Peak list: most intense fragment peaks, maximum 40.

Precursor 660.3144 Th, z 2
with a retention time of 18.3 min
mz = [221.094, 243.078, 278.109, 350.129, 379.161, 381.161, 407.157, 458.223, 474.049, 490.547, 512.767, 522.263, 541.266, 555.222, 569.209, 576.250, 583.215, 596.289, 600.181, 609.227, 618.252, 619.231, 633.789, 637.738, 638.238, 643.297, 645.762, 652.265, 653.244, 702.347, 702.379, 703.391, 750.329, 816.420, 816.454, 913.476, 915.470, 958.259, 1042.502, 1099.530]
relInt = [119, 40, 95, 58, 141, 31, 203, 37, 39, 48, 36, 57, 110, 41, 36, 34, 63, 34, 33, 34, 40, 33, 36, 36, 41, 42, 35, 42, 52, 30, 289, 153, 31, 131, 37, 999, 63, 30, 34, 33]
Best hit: GYGEPNPSQATAK 90%
Modified residues: none; Calculated mass: 1318.6153 Da; Mass error: -0.8 ppm; Matched intensity: 62%; Bond coverage: 5 of 12; Precursor neutral mass: 1318.614 Da; Stretches of unproven order: G1-Y2, P7-K13
Assigned peaks: 221.094 b2, 278.109 b3, 379.161 a4, 407.157 b4, 541.266 y11-H2O^2+, 618.252 b6, 702.379 y7, 816.420 y8, 913.476 y9, 1099.530 y11

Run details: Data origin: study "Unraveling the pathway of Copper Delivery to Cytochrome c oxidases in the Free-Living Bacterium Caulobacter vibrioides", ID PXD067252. Species: Caulobacter vibrioides NA1000. The enzyme used for digestion was trypsin. MS/MS acquired on timsTOF Pro.